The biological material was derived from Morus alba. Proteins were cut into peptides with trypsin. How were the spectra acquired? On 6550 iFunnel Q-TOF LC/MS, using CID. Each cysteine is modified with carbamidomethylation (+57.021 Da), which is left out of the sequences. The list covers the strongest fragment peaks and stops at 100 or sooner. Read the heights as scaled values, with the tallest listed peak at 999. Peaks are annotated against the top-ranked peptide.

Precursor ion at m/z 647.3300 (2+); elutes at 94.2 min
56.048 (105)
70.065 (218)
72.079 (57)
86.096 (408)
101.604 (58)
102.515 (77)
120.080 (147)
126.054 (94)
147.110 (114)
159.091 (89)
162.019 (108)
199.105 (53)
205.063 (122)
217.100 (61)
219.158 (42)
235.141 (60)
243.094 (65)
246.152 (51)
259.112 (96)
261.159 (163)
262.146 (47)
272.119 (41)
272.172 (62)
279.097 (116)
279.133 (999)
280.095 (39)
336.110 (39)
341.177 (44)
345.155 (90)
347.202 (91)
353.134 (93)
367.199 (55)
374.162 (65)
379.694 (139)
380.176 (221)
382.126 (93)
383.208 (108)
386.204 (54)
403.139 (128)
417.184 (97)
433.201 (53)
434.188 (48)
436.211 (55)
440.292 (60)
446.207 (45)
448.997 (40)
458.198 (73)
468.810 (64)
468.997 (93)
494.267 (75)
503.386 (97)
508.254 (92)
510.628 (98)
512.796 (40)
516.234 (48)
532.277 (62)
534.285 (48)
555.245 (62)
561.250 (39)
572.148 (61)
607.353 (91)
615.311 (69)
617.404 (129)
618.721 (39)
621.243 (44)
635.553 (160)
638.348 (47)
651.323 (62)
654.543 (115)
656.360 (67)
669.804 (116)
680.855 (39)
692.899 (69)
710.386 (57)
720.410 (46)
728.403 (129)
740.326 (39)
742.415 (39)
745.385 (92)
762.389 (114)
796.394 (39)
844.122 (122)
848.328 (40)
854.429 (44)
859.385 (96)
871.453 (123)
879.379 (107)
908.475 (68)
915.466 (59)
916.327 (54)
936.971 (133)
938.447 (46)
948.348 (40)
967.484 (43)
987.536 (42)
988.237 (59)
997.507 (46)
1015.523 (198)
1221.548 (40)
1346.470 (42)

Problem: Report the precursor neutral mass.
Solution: By the relation M = (m/z − 1.00728) × 2, M is 1292.645 Da.

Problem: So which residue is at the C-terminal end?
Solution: Tyrosine (Y)

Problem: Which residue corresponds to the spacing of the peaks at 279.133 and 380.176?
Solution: Between the peaks lies a gap of 101.043, matching threonine (T), for which the residue mass is 101.048.

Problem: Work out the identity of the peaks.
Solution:
279.133: y2 +PY
380.176: y3 +T
762.389: y6 +PVW
261.159: b2 +LF
532.277: b5 +VGD
728.403: b7 +PV
1015.523: b9 +WT
710.386: b7-H2O
997.507: b9-H2O
383.208: PVW internal
70.065: imm(P)
72.079: imm(V)
86.096: imm(L/I)
120.080: imm(F)
159.091: imm(W)

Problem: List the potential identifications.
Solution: LFVGDPVWTPY (firm)

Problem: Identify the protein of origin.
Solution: Acireductone dioxygenase (L484_013321, W9SLZ2, Morus notabilis), residues 513 to 523.